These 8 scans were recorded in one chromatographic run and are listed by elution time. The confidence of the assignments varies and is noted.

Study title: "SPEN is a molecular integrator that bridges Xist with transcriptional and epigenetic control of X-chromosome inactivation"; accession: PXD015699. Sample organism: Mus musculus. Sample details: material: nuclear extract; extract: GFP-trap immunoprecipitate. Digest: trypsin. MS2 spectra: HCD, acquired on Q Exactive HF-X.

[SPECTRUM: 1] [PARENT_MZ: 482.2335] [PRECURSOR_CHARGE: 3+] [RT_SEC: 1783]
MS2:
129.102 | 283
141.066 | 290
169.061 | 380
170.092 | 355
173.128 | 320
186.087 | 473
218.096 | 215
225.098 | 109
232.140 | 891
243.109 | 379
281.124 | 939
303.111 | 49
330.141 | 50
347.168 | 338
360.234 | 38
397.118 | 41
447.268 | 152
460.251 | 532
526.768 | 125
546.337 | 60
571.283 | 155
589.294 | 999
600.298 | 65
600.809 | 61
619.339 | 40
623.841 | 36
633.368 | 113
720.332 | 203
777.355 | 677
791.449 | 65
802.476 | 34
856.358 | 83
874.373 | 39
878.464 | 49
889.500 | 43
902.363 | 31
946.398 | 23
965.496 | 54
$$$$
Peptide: NMFSSSGTSVSGRK [0.90]
Chemical formula: C58H97N19O22S | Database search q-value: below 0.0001 | From protein: Nuclear pore complex protein Nup153 (Nup153, E9Q3G8) | Observed mass: 1443.679 Da
Peak identities: 129.102: y1-H2O | 218.096: a2 | 360.234: y3 | 447.268: y4 | 526.768: y11^2 | 546.337: y5 | 600.298: y12^2 | 633.368: y6 | 791.449: y8 | 878.464: y9 | 965.496: y10

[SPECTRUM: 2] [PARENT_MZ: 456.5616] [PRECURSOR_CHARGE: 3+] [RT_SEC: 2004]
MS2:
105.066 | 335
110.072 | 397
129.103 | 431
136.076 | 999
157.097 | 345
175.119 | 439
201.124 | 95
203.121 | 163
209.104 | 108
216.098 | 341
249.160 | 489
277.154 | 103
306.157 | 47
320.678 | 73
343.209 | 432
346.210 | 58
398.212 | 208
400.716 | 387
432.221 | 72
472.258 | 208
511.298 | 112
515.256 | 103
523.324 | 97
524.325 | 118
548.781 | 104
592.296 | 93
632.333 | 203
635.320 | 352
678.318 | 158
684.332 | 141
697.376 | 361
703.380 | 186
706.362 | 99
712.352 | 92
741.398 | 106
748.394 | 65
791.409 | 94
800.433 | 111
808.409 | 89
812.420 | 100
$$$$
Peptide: SPSPAHLYGDPAR [0.99]
Chemical formula: C60H90N18O19 | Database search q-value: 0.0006 | From protein: Transcription factor 3 (Tcf7l1, A1A549) | Observed mass: 1366.663 Da
Peak identities: 110.072: immonium H | 136.076: immonium Y | 157.097: a2 | 175.119: y1 | 306.157: internal PAH | 343.209: y3 | 515.256: y5 | 548.781: y10^2 | 592.296: y11^2 | 678.318: y6 | 791.409: y7

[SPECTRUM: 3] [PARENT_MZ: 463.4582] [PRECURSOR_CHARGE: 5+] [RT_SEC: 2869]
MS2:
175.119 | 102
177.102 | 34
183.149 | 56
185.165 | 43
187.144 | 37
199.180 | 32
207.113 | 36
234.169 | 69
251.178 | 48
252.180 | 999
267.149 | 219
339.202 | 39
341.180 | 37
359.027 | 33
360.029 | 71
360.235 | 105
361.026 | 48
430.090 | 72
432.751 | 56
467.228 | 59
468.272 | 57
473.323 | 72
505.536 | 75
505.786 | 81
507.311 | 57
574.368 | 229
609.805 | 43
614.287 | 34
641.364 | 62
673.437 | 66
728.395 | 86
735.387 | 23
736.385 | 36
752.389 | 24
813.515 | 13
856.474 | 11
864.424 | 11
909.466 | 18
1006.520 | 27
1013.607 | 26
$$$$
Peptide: FFPPLQKPESEPDKVTIGKR [0.90]
Chemical formula: C107H169N27O30 | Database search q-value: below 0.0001 | From protein: Zinc finger MYM-type protein 4 (Zmym4, A2A791) | Observed mass: 2312.255 Da
Peak identities: 175.119: y1 | 267.149: a2 | 339.202: internal PLQ | 341.180: internal PDK | 360.235: y3 | 473.323: y4 | 507.311: y9^2 | 574.368: y5 | 641.364: y17^3 | 673.437: y6 | 728.395: y13^2 | 856.474: y15^2 | 1013.607: y9

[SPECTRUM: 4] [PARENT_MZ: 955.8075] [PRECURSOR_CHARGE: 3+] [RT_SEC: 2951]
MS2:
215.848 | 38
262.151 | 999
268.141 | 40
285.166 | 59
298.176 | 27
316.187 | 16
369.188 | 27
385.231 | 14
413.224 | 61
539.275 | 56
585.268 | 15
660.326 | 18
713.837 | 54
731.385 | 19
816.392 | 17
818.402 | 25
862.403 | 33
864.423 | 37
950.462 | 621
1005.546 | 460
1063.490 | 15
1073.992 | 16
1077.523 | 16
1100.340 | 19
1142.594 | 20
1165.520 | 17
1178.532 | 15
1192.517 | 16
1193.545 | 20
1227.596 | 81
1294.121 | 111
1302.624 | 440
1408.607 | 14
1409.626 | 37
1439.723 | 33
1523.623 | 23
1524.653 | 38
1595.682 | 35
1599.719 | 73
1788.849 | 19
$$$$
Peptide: QRQPPLLGDHPAEYGEGRGFPSVDSR [0.90]
Chemical formula: C124H189N39O40 | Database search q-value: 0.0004 | From protein: Heterogeneous nuclear ribonucleoprotein L (Hnrnpl, G5E924) | Observed mass: 2864.401 Da
Peak identities: 262.151: y2 | 268.141: b2-NH3 | 285.166: b2 | 385.231: a3 | 413.224: b3 | 539.275: y10^2 | 660.326: y6 | 713.837: y13^2 | 818.402: y23^3 | 862.403: y16^2 | 864.423: y8 | 1005.546: b9 | 1077.523: y10 | 1142.594: b10 | 1294.121: b24-NH3^2 | 1302.624: b24^2 | 1409.626: y13-NH3 | 1439.723: b13 | 1788.849: b16

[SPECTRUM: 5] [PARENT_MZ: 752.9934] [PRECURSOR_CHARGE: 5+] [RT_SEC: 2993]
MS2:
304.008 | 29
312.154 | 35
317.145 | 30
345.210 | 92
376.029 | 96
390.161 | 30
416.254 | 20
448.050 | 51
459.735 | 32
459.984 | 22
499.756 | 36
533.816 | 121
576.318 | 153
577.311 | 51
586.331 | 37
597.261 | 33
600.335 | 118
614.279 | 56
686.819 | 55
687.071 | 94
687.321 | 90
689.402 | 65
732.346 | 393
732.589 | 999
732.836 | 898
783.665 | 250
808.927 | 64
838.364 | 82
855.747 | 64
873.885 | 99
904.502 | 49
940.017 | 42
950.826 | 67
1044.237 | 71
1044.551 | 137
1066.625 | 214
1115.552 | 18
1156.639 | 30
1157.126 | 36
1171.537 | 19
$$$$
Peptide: QLSSNTPALSQNHAPQAHALSANDQLPQKLPSAPTK [0.60]
Observed mass: 3759.931 Da
Peak identities: 312.154: b3-NH3 | 345.210: y3 | 416.254: y4 | 533.816: y10^2 | 600.335: y6 | 614.279: b6-NH3 | 904.502: y17^2 | 940.017: y18^2 | 1044.237: y30^3 | 1066.625: y10 | 1156.639: y22^2

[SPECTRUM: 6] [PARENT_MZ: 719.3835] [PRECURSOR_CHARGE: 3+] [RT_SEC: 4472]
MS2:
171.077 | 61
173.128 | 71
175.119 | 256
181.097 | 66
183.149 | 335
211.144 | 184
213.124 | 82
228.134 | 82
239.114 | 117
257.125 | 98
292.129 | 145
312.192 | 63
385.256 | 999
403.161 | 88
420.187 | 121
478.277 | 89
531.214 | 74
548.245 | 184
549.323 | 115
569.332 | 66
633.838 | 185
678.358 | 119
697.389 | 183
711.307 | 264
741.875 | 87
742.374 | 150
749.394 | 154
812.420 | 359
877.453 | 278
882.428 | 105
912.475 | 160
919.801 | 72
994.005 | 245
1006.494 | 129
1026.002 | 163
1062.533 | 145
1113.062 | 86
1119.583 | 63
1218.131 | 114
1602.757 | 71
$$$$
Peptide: (ac)-AVQPKETLQLEGAAEAGFVR [0.90]
Chemical formula: C95H154N26O31 | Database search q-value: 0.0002 | From protein: DNA mismatch repair protein Msh2 (Msh2, P43247) | Observed mass: 2155.129 Da
Peak identities: 175.119: y1 | 213.124: b2 | 478.277: y4 | 678.358: y6 | 749.394: y7 | 877.453: y9 | 1006.494: y10 | 1119.583: y11
Probable second peptide in the scan: YQQQYLQPLPLTHYELVTDTFGHRAPDPLR (5+, m/z 720.17): 292.129: b2 | 385.256: y3 | 420.187: b3 | 548.245: b4 | 711.307: b5

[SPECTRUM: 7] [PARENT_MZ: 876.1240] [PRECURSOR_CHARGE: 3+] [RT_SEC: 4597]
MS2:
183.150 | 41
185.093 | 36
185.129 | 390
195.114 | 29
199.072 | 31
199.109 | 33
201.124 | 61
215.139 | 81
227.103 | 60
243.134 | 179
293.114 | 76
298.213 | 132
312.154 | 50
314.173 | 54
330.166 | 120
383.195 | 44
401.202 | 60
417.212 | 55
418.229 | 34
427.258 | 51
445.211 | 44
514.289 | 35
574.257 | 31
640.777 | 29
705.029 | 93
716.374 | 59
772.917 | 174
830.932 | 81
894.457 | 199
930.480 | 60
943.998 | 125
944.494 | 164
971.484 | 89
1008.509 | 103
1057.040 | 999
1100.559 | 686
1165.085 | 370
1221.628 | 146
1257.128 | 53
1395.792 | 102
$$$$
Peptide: LALESPEVQDLQLEREMALATNR [0.90]
Chemical formula: C111H188N32O39S | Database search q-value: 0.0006 | From protein: Vacuolar protein sorting-associated protein 37C (Vps37c, Q8R105) | Observed mass: 2625.350 Da
Peak identities: 185.093: internal SP | 185.129: b2 | 199.109: internal PE-CO | 215.139: internal LE-CO | 227.103: internal PE | 243.134: internal LE | 298.213: b3 | 312.154: internal LES-H2O | 314.173: internal ALE | 330.166: internal LES | 401.202: internal ALES | 427.258: b4 | 445.211: internal EMAL | 514.289: b5 | 716.374: y12^2 | 772.917: y13^2 | 894.457: y15^2 | 943.998: y16^2 | 944.494: y16^2 M+1 | 1008.509: y17^2 | 1057.040: y18^2 | 1100.559: y19^2 | 1165.085: y20^2 | 1221.628: y21^2 | 1257.128: y22^2

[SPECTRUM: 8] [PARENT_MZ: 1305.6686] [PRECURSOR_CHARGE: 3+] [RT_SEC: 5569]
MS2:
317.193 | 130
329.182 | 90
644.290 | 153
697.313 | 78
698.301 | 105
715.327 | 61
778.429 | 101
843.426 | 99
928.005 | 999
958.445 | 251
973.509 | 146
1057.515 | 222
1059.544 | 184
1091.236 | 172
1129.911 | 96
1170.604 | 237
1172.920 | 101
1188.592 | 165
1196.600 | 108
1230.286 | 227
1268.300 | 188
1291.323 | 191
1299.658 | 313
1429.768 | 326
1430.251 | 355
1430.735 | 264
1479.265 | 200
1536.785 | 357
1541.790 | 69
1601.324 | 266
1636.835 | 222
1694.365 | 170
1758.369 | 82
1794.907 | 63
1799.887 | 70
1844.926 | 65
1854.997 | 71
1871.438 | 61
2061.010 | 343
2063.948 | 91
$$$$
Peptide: LNTAEDAKDVIKEIEEFDGLEALRLEGNTVGVEAAR [0.90]
Chemical formula: C168H276N46O61 | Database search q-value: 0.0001 | From protein: Ran GTPase-activating protein 1 (Rangap1, P46061) | Observed mass: 3913.984 Da
Peak identities: 317.193: y3 | 329.182: b3 | 644.290: b6 | 697.313: b7-H2O | 698.301: b7-NH3 | 715.327: b7 | 778.429: y15^2 | 843.426: b8 | 928.005: y18^2 | 958.445: b9 | 973.509: y10 | 1057.515: b10 | 1170.604: b11 | 1299.658: prec-H2O^3 | 1429.768: y26^2 | 1479.265: y27^2 | 1536.785: y28^2 | 1758.369: y32^2 | 1799.887: b33^2 | 1854.997: y18 | 2061.010: b18